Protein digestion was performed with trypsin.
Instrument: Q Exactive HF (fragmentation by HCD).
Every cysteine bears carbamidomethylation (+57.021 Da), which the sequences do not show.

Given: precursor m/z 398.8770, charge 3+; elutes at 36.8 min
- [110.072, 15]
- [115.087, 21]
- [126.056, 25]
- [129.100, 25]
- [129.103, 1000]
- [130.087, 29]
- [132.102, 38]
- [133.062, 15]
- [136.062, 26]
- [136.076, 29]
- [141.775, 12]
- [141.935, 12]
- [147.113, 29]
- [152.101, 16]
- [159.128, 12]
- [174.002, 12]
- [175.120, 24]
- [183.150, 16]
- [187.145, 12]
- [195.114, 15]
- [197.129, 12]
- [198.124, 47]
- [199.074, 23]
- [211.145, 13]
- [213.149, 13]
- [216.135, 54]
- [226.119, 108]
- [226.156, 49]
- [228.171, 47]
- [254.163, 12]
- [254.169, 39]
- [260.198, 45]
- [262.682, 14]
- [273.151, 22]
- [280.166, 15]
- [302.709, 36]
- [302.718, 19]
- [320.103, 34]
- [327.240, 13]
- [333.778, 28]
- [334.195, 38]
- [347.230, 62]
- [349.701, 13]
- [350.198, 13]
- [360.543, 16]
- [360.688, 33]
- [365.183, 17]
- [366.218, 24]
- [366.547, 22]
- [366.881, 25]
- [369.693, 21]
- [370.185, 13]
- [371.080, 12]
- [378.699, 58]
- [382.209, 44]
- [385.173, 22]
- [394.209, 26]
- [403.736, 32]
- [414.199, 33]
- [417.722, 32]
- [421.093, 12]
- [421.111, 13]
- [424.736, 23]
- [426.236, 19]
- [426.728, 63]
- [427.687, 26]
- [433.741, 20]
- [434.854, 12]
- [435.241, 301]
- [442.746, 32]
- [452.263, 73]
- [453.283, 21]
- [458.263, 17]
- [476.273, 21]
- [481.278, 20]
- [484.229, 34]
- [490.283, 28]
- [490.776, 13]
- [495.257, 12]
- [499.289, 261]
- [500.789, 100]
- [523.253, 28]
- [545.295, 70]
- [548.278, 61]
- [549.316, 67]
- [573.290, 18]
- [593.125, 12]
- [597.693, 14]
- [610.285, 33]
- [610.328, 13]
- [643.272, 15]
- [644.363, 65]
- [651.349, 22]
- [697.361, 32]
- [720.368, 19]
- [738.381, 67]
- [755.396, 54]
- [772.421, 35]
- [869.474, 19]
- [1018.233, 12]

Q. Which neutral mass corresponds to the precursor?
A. The calculation (m/z − 1.00728) × 3 returns 1193.609 Da.

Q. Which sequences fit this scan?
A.
#1 VKPQVS(+79.97)ESKL (confidence 99%)

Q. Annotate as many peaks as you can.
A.
m/z 132.102: y(1)
m/z 260.198: y(2)
m/z 347.230: y(3)
m/z 476.273: y(4)
m/z 643.272: y(5)
m/z 484.229: y(8)^2
m/z 548.278: y(9)^2
m/z 228.171: b(2)
m/z 453.283: b(4)
m/z 458.263: y(4)-H2O
m/z 545.295: y(5)-H3PO4
m/z 273.151: y(5)-H3PO4^2
m/z 644.363: y(6)-H3PO4
m/z 772.421: y(7)-H3PO4
m/z 869.474: y(8)-H3PO4
m/z 435.241: y(8)-H3PO4^2
m/z 499.289: y(9)-H3PO4^2
m/z 211.145: b(2)-NH3
m/z 366.218: precursor-H3PO4^3

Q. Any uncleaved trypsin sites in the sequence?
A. Cleavage was missed after K9, for a total of 1.

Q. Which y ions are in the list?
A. y1, y2, y3, y4, y5, y8 and y9.

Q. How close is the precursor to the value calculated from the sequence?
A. Error +2.9 ppm vs. calculated m/z 398.8758.

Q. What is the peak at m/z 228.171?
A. The m/z 228.171 peak is b(2), meaning the first 2 residues (VK), charge 1+.